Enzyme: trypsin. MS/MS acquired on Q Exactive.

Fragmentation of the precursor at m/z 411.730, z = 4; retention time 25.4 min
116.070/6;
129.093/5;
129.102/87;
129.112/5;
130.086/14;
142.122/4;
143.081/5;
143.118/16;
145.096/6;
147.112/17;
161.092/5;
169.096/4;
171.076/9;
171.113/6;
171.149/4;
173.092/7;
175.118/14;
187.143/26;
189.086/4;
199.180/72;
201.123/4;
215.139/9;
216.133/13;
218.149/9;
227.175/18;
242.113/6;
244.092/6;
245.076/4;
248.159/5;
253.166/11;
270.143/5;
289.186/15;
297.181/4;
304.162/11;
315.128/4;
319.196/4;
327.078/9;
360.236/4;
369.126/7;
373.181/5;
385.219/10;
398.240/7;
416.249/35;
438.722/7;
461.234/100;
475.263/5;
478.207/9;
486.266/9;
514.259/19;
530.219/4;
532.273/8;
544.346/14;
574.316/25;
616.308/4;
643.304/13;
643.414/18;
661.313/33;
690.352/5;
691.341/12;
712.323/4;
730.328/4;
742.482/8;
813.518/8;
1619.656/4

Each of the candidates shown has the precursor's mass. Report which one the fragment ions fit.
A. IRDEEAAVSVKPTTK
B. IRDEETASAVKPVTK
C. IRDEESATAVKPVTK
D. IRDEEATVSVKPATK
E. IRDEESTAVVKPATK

E, i.e. IRDEESTAVVKPATK.

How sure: 99%
Explained peaks: {"y1": 147.11, "y2": 248.16, "y3": 319.20, "y4": 416.25, "y5": 544.35, "y6": 643.41, "y6 3+": 215.14, "y7": 742.48, "y8": 813.52, "b3": 385.22, "b4": 514.26, "b5": 643.30, "b6": 730.33, "y1-H2O": 129.10, "y1-NH3": 130.09, "y2-NH3 2+": 116.07, "y4-H2O": 398.24, "b2-NH3": 253.17, "b6-H2O": 712.32, "b13-NH3 2+": 690.35, "a4": 486.27, "int PAT": 270.14, "int RDEE": 530.22, "immonium R": 129.11}